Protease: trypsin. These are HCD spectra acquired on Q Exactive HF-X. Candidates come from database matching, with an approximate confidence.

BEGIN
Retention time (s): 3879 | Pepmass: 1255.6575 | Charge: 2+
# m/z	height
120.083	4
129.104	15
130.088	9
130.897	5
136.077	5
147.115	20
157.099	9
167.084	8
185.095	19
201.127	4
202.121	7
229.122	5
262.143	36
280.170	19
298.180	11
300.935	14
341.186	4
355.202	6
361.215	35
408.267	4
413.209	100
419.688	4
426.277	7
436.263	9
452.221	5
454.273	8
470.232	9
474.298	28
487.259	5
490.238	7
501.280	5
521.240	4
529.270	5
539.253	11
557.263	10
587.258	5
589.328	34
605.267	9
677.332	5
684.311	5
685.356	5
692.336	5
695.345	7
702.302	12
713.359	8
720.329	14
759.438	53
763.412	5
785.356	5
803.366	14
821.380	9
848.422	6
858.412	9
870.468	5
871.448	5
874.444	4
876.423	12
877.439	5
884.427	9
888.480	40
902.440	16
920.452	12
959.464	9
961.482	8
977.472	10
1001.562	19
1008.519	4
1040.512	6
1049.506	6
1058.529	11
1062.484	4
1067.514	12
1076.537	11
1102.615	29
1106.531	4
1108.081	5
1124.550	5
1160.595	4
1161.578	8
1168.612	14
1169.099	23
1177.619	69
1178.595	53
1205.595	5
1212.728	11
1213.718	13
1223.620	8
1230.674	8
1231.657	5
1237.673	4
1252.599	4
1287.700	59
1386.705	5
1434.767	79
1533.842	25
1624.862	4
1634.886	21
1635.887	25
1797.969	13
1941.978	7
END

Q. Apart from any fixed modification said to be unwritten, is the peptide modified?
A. Modifications to report: none.

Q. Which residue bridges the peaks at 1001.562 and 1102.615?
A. The step is 101.053; threonine (T) has residue mass 101.048 and matches it.

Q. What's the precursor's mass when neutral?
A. 2509.300 Da, i.e. (m/z − 1.00728) × 2.

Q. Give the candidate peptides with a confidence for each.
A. GVPSLDGSYTVFGQTIEGLDIVDK (0.99)

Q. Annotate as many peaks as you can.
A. 120.08 = F immonium | 129.10 = a2 | 130.09 = y1-17 | 136.08 = Y immonium | 147.12 = y1 | 157.10 = b2 | 167.08 = int(PS-18) | 185.10 = int(PS) | 201.13 = int(SL) | 229.12 = int(LD) | 262.14 = y2 | 280.17 = int(PSL-18) | 298.18 = int(PSL) | 341.19 = b4 | 361.22 = y3 | 413.21 = int(PSLD) | 426.28 = a5 | 436.26 = b5-18 | 454.27 = b5 | 470.23 = int(PSLDG) | 474.30 = y4 | 557.26 = int(PSLDGS) | 589.33 = y5 | 695.35 = b8-18 | 713.36 = b8 | 759.44 = y7 | 848.42 = a9 | 858.41 = b9-18 | 870.47 = y8-18 | 871.45 = y8-17 | 876.42 = b9 | 888.48 = y8 | 959.46 = b10-18 | 977.47 = b10 | 1001.56 = y9 | 1058.53 = b11-18 | 1076.54 = b11 | 1102.62 = y10 | 1168.61 = y22-18^2 | 1169.10 = y22-17^2 | 1177.62 = y22^2 | 1205.60 = b12-18 | 1223.62 = b12 | 1230.67 = y11 | 1287.70 = y12 | 1434.77 = y13 | 1533.84 = y14 | 1634.89 = y15 | 1635.89 = y15+i

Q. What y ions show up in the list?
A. y1, y2, y3, y4, y5, y7, y8, y9, y10, y11, y12, y13, y14, y15 and y22.

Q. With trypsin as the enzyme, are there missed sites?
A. None.

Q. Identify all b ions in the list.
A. b2, b4, b5, b8, b9, b10, b11 and b12.